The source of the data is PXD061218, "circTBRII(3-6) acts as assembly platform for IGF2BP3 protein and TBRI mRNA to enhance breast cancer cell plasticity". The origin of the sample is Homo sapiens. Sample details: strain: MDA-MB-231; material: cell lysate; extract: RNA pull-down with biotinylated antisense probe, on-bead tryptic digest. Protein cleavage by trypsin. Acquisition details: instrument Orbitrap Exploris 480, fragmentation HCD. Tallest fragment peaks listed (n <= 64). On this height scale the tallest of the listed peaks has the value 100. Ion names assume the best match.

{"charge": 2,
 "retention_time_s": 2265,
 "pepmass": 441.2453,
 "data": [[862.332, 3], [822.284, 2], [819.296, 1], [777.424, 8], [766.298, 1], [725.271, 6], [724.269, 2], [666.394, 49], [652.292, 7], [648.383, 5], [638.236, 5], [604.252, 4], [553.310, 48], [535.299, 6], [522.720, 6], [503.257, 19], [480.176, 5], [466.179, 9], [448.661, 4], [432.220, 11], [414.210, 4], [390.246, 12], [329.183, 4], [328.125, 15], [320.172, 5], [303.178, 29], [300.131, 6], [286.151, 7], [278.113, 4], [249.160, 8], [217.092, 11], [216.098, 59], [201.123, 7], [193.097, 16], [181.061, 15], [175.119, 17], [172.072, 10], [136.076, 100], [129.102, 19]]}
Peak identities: 136.076 immonium Y, 216.098 b2, 666.394 y5, 553.310 y4, 175.119 y1, 777.424 y6-NH3, 201.123 int. IS, 535.299 y4-H2O, 320.172 y2-H2O, 648.383 y5-H2O, 329.183 b3
Best hit: SQISKYR
P(correct): 0.80
Runners-up: something else (0.20)